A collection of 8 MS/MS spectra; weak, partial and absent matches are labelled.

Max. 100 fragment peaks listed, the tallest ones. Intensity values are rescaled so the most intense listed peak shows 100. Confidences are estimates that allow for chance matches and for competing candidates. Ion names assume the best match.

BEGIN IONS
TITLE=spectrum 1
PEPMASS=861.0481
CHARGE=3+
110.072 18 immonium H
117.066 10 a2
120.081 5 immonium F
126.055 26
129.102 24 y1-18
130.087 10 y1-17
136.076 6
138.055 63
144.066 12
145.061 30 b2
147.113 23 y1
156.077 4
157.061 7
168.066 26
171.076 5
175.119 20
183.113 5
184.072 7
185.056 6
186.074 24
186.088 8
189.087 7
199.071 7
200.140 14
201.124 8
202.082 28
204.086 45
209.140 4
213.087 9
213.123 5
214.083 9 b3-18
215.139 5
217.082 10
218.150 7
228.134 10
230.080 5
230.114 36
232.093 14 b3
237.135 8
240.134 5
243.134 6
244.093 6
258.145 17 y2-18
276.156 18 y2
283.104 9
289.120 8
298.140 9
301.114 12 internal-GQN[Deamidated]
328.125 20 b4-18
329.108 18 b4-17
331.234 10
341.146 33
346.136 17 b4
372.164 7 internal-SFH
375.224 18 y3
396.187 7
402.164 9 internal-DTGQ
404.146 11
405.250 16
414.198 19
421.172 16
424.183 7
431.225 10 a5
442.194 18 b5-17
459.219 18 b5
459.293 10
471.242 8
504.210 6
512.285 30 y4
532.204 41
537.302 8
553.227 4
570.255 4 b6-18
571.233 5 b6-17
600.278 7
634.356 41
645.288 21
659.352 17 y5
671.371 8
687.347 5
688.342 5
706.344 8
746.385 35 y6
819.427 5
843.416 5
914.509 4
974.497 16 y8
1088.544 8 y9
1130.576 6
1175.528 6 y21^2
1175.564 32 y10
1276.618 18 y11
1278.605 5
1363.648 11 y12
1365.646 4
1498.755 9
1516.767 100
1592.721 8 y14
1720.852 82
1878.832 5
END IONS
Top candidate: SGSNLEDTGQN[Deamidated]NSTSNDLSFHVEK - low; SGSNLEDTGQNN[Deamidated]STSNDLSFHVEK - low

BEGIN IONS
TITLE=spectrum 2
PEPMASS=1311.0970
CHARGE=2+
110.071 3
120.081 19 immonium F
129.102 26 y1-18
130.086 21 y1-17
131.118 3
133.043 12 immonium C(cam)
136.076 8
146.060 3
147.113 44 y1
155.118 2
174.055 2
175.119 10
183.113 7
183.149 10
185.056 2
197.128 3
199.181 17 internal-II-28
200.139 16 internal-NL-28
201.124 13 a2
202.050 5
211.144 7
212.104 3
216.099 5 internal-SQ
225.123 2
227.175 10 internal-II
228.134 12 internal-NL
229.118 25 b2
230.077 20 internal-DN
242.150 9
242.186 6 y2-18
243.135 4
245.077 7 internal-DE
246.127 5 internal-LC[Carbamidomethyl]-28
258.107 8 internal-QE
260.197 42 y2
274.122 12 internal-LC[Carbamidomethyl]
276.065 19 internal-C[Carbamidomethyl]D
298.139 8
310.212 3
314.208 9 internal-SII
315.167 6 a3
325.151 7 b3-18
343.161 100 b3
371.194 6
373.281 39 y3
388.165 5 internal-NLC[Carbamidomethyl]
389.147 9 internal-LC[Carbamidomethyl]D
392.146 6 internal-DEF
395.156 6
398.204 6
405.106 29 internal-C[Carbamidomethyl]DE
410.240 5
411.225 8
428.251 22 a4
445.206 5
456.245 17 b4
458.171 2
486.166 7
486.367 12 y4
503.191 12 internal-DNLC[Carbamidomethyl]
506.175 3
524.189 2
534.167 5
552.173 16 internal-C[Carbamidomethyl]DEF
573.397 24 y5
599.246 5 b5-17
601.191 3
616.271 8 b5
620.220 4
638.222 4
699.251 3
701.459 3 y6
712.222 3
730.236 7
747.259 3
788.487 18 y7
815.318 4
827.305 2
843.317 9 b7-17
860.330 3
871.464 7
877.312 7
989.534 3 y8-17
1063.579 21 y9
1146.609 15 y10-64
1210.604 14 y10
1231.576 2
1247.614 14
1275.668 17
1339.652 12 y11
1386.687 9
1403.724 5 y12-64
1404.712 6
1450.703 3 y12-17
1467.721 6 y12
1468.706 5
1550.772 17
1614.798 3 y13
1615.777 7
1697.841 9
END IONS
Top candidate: IDNLC[Carbamidomethyl]DEFFQEM[Oxidation]GW[Dioxidation]SQSIIIK - fairly high
Precursor error: -1.2 ppm | Bonds covered: 16 of 20

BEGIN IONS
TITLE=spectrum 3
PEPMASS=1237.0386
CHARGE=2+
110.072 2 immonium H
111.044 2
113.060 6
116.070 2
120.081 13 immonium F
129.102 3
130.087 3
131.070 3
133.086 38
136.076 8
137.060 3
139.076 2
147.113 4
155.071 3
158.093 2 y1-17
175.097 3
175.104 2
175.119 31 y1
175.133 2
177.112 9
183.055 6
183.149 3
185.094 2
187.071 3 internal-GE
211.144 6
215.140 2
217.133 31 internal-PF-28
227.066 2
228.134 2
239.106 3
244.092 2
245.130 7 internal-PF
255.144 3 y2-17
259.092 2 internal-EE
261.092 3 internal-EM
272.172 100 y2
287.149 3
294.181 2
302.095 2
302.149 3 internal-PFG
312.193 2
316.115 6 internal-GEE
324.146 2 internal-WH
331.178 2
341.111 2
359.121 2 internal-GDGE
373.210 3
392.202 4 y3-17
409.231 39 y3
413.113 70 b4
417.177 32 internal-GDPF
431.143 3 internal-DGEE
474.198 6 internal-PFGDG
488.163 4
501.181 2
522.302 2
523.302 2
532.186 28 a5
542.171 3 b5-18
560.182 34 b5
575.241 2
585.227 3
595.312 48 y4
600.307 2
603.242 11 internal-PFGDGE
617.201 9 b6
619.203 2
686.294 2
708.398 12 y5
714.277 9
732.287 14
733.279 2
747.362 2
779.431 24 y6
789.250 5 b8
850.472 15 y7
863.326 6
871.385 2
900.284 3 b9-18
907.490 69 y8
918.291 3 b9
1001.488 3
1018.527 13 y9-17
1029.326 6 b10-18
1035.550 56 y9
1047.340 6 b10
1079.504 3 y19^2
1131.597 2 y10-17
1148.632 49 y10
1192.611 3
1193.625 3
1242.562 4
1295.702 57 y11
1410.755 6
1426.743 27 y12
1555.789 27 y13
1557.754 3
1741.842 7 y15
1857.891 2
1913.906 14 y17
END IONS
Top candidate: C[Pyro-carbamidomethyl]GDPFGDGEEMFLQGAAIWHPR - medium

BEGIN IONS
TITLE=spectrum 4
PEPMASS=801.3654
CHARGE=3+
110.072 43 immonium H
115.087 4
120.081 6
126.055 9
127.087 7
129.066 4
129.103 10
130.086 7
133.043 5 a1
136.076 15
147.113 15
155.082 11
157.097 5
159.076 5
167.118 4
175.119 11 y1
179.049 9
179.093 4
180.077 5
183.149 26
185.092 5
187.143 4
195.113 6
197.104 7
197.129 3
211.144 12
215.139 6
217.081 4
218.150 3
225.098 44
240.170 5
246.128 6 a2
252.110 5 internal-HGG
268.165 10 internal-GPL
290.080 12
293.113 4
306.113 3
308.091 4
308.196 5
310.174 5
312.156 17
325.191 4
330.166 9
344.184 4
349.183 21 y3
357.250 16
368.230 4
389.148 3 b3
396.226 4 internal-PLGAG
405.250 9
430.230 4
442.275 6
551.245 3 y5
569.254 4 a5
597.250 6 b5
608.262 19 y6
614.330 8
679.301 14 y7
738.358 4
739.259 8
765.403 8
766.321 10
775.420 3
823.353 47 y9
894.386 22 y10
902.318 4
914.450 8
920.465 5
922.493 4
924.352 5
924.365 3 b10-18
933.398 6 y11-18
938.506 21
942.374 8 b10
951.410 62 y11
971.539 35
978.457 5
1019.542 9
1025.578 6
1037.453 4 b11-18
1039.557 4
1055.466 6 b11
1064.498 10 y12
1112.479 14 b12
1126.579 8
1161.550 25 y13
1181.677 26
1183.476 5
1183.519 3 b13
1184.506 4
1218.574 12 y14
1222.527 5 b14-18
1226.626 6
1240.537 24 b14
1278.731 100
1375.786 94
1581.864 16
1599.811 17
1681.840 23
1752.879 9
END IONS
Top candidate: C[Carbamidomethyl]LDAHGGSGSLGAGPLGAGSAGSDSSR picked at isotope +1 - high
Bonds covered: 16 of 26

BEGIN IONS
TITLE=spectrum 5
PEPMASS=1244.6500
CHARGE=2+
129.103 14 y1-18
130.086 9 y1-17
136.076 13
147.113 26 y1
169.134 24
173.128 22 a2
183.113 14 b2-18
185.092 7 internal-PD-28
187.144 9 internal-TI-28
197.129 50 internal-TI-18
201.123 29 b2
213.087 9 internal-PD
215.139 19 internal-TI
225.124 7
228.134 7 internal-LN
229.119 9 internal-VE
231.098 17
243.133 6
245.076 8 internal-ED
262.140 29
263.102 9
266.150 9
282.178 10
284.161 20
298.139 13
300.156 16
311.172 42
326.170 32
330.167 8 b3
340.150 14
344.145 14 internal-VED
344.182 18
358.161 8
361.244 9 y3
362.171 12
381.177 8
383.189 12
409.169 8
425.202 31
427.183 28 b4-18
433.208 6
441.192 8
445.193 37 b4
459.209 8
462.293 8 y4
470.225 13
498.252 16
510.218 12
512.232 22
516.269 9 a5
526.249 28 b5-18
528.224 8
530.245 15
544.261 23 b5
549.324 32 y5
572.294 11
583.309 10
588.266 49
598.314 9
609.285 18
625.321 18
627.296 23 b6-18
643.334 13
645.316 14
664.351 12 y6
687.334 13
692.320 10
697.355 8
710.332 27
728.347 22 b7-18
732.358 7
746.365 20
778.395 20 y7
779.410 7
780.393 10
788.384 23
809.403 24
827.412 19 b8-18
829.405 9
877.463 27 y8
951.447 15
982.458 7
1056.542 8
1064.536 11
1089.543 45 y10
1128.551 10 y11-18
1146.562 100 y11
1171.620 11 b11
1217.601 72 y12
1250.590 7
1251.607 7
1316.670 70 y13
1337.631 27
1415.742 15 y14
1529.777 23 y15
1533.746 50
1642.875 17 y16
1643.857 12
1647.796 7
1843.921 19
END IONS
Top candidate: TVEDVTTVLNVVAGPDVNDSTTIK picked at isotope +1 - high
Bonds covered: 18 of 23

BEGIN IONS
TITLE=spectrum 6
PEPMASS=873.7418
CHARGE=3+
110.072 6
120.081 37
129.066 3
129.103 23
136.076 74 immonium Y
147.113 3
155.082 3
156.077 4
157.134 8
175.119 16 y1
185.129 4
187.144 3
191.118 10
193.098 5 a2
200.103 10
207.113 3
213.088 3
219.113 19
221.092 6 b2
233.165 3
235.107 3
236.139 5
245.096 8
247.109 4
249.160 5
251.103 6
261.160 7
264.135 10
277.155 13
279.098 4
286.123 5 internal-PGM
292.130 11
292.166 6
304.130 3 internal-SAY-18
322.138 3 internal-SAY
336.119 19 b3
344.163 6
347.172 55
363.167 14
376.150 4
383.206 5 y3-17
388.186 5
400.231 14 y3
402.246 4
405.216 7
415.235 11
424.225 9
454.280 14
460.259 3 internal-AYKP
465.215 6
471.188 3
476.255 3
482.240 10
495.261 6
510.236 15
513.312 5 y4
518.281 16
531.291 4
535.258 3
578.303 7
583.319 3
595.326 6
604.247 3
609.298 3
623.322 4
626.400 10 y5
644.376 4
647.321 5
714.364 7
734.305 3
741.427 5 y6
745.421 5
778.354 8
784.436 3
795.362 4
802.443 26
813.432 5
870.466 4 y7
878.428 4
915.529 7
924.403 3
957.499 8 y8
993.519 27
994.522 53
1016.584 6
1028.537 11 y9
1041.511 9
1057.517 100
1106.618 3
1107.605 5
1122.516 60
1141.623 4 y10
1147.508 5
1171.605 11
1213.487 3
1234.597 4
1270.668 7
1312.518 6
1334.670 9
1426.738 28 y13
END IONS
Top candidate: YGDYDESAYKPGMLASEDLLPQR picked at isotope +1 - high
Bonds covered: 12 of 22

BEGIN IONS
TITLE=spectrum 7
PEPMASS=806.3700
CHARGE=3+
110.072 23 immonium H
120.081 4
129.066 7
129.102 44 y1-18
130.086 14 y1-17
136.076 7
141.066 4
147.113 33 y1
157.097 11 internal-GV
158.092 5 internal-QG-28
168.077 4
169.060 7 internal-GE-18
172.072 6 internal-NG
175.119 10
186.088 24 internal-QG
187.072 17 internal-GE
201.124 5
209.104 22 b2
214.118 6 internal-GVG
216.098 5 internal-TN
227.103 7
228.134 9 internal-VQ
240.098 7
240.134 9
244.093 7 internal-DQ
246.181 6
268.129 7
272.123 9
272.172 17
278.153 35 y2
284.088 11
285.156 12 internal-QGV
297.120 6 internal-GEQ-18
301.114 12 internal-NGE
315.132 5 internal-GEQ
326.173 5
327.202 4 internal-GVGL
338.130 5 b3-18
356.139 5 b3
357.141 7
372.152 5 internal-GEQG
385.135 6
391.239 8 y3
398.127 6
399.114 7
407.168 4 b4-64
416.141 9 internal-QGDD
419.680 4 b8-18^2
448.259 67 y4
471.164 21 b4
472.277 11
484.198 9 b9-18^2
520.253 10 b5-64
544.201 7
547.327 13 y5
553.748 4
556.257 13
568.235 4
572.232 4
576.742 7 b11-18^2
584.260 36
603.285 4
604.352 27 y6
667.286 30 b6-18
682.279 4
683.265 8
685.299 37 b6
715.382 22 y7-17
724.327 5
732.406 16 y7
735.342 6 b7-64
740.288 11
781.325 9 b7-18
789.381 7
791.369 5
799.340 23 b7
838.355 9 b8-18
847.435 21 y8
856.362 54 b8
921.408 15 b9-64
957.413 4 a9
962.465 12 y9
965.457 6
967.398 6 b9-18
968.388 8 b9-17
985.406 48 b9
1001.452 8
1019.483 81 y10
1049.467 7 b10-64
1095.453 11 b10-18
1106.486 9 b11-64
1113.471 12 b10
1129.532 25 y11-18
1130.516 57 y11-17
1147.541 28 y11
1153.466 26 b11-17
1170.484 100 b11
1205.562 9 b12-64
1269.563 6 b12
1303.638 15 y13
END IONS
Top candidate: HAM[Oxidation]DLTNGEQGVQGDDQGVGLMK picked at isotope +1 - high
Bonds covered: 20 of 22

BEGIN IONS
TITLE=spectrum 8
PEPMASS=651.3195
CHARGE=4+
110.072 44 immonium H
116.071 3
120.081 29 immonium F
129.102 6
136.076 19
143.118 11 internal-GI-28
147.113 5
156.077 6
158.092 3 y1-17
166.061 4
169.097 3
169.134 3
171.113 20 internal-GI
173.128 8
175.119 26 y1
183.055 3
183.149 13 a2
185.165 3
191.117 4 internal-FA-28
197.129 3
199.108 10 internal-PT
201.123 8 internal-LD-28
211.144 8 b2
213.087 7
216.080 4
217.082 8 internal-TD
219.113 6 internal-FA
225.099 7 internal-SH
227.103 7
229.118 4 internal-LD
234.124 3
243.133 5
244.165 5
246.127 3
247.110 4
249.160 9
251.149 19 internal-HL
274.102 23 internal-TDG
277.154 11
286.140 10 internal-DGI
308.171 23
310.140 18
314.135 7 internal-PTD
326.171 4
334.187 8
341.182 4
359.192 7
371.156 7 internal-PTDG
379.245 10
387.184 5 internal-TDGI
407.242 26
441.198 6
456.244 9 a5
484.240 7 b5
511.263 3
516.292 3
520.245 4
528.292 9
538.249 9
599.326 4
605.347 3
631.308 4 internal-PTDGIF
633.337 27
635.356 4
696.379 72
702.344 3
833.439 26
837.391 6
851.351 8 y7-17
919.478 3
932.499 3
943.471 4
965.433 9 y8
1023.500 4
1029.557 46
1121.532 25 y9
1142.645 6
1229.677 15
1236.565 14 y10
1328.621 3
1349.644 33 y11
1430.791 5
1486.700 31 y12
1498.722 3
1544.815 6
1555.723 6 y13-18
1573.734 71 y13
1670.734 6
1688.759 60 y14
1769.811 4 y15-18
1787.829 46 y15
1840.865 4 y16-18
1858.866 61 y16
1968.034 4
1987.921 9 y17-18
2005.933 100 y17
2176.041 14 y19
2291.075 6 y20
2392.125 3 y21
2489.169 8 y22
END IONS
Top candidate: LPTDGIFAVDSHLDRPW[Dioxidation]SASTER - medium

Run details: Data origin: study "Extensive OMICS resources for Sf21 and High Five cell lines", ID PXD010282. The study covers Spodoptera frugiperda and Trichoplusia ni. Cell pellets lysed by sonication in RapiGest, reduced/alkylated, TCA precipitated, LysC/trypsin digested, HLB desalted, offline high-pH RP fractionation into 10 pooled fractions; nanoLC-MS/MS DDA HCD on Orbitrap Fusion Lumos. The digestion used trypsin. The peak lists were processed by MaxQuant, which moves fragments of known charge to their 1+ m/z.